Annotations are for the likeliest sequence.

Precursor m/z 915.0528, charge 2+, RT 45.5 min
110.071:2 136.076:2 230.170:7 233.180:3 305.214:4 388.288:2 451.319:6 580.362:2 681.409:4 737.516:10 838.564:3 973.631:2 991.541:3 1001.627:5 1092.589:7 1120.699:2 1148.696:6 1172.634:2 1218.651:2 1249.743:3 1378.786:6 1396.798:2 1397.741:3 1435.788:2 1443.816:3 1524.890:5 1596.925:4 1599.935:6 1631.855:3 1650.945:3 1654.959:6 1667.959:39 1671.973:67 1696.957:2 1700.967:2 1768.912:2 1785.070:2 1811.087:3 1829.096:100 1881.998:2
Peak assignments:
mz,ion
451.319,y1+
580.362,y2+
681.409,y3+
991.541,y5+
1092.589,y6+
737.516,b1+
838.564,b2+
1001.627,b3+
1148.696,b4+
1249.743,b5+
1378.786,b6+
973.631,a3+
1120.699,a4+
1829.096,precursor+
136.076,immonium Y
305.214,tag ion
Peptide call: (tmtpro)-K(tmtpro)TYFTEK(tmtpro)
Confidence in the match: 99%
Alternative assignments: n/a
Molecular formula: C67[13C]21H140N12[15N]6O22 | Theoretical neutral mass: 1828.0916 Da | Precursor error: -0.3 ppm | Intensity explained: 49% | Bonds covered: 6 of 6 | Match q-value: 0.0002 | Organism: Rattus norvegicus | Neutral mass: 1828.091 Da

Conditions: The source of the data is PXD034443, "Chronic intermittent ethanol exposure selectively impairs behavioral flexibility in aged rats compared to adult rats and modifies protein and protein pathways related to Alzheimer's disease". The sample was sourced from Rattus norvegicus. Conditions of this sample: material: hippocampus; time: young adult (8 weeks old at start); tmt mix: ethanol gavage and water gavage rats; fraction: 16. For digestion, trypsin was used. Instrument | Q Exactive HF.